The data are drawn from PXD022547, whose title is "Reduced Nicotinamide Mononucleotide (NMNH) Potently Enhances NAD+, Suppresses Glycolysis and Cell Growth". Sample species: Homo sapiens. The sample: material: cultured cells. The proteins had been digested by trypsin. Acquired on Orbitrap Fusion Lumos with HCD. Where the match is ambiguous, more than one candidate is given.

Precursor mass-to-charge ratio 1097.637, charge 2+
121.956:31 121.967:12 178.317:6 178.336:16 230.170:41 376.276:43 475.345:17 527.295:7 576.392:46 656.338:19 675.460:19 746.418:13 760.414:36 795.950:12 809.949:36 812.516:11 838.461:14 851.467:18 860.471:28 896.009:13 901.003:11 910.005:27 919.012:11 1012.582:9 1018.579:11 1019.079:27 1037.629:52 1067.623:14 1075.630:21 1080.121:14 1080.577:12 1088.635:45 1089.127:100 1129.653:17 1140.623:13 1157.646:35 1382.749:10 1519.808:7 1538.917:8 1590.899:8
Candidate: AVAREESGK[TMT6plex]PGAHVTVK[TMT6plex] - 99%
Molecular formula: C90[13C]8H166N26[15N]2O28
Monoisotopic mass: 2193.2635 Da
Share of listed intensity explained: 73%
Backbone bonds with an ion: 9 of 16
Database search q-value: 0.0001
Species: Homo sapiens
Measured neutral mass: 2193.259 Da
Order not shown by the fragments: A1-V2, A3-E5, S7-K9, P10-A12
Identified fragments: 376.276 (y(1)), 475.345 (y(2)), 576.392 (y(3)), 675.460 (y(4)), 812.516 (y(5)), 1037.629 (y(8)), 1012.582 (y(15)++), 527.295 (b(5)), 656.338 (b(6)), 1157.646 (b(9)), 1382.749 (b(12)), 1519.808 (b(13)), 760.414 (b(13)++), 809.949 (b(14)++), 860.471 (b(15)++), 910.005 (b(16)++), 1140.623 (b(9)-NH3), 851.467 (b(15)-H2O++), 901.003 (b(16)-H2O++), 1129.653 (a(9)), 1088.635 (precursor-H2O++), 1089.127 (precursor-NH3++), 230.170 (intact tag)